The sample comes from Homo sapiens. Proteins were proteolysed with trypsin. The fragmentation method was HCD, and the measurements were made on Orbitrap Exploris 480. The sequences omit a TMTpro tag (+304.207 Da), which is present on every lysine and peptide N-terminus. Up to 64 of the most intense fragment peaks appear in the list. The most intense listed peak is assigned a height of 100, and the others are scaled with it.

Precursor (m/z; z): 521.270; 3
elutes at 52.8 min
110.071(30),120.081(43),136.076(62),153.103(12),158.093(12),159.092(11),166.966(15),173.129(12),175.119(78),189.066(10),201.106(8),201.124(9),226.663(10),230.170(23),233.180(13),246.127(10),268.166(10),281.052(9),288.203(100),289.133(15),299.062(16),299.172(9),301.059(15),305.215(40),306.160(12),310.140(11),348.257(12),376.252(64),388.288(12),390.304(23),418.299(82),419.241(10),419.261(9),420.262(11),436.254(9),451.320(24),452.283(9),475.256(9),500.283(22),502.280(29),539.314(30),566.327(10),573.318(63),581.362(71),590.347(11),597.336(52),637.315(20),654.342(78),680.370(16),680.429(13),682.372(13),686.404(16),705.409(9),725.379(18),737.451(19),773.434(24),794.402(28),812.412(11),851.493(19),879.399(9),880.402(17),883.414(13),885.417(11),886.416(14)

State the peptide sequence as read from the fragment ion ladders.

Converting the precursor at m/z 521.270 (3+) to neutral mass gives 1560.788 Da.

y ladder (C-terminus first), start = water + proton (19.018):
y1 175.119: +156.101 = R
y2 306.160: +131.041 = M
y3 419.241: +113.081 = L/I
y5 637.315: +218.074 = a mass that would fit A + M(+15.99), or M + S
Gap from the last y ion to MH+: 924.48 = a gap that this step does not resolve

b ladder, starting at 1.007 for a proton, read from the N-terminus:
b1 376.252: +375.245 = A with the terminal +304.21
b2 539.314: +163.062 = Y
b3 654.342: +115.028 = D
b4 725.379: +71.037 = A
b5 812.412: +87.033 = S

Between the cleavages of b 812.412 and y 637.315, by the precursor mass: 113.08 = L/I

Combined: AYDASL[218.074 Da]LMR. These steps give only the mass of each gap. L = Leu or Ile.

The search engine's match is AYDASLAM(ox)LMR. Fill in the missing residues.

Gap 218.074 -> AM(ox) (218.073)
Whole peptide: calculated 1560.796 Da, measured 1560.788.

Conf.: 99%
Fragment matches: y1+ 175.119, y2+ 306.160, y3+ 419.241, y5+ 637.315, b1+ 376.252, b2+ 539.314, b3+ 654.342, b4+ 725.379, b5+ 812.412, y1-NH3+ 158.093, y2-NH3+ 289.133, y4-CH4SO+ 502.280, y5-CH4SO+ 573.318, y6-CH4SO+ 686.404, y7-CH4SO+ 773.434, b5-H2O+ 794.402, a1+ 348.257, immonium Y 136.076, whole tag 305.215